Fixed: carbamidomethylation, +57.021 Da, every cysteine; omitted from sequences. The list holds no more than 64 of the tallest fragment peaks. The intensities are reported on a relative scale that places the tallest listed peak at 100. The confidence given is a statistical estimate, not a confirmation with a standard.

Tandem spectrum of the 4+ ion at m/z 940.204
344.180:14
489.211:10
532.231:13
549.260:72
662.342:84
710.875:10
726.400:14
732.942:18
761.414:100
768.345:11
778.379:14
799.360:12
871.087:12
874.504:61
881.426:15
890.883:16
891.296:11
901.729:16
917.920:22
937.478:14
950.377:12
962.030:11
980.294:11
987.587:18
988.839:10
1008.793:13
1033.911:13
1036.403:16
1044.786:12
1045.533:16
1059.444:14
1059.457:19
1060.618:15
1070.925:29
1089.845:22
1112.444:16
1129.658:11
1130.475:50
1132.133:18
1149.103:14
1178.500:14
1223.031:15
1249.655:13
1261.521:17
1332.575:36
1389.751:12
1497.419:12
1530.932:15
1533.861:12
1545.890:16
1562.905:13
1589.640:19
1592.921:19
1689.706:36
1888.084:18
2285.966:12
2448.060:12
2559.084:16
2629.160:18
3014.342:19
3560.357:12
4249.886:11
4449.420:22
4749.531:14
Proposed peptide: ASSHSTDLMEAMAMGSVEASYKCLAAALIVLTESGR [high, 90%]
Calculated mass: 3756.7831 Da | Bonds covered: 13 of 35 | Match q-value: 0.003 | Protein: Isoform M1 of Pyruvate kinase PKM (Pkm, P52480-2) | Observed mass: 3756.787 Da
Marked peaks:
y_5 549.260
y_6 662.342
y_7 761.414
y_8 874.504
y_9 987.587
y_11 1129.658
y_18(2+) 962.030
b_8 799.360
b_10 1059.444
b_11 1130.475
b_12 1261.521
b_13 1332.575
b_23(2+) 1223.031
b_25 2629.160
y_5-17 532.231
b_16-18 1589.640
LTE internal 344.180

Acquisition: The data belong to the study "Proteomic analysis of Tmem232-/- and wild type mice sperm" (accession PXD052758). Organism of origin: Mus musculus. Protein digestion was performed with trypsin. Tandem mass spectra were obtained on timsTOF Pro. Where isotope peaks gave a fragment's charge, it was converted to its singly charged m/z.